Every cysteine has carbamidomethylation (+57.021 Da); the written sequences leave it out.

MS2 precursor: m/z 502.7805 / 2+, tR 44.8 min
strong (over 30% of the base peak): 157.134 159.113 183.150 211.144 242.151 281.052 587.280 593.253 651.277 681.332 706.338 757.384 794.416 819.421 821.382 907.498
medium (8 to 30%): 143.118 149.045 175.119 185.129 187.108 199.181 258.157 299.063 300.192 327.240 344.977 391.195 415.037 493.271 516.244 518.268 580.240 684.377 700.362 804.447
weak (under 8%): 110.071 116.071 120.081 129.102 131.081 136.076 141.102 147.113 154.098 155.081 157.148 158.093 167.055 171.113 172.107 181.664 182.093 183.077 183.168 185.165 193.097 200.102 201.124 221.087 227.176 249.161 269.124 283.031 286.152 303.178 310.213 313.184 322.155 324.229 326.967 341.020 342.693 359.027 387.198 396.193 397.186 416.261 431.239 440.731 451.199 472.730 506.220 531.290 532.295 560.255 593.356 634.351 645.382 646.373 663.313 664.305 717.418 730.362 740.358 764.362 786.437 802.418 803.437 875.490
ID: PLIYSQQR
Confidence in the match: very strong
Modifications: none | Theoretical neutral mass: 1003.5451 Da | Error: +1.4 ppm | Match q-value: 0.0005 | Source protein: Coproporphyrinogen III oxidase (cgoX, P9WMP1) | Location: 90-97 | Protein's organism: Mycobacterium tuberculosis | Residues the ladder does not order: none
Fragment matches:
136.08 imm(Y)
158.09 y1-NH3
175.12 y1
183.15 a2
211.14 b2
286.15 y2-NH3
303.18 y2
324.23 b3
431.24 y3
518.27 y4
664.31 y5-NH3
681.33 y5
684.38 b6-H2O
794.42 y6
907.50 y7

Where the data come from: Taxonomy: Mycobacterium tuberculosis H37Rv. Peptides were generated by digestion with trypsin. Which instrument? Orbitrap Eclipse.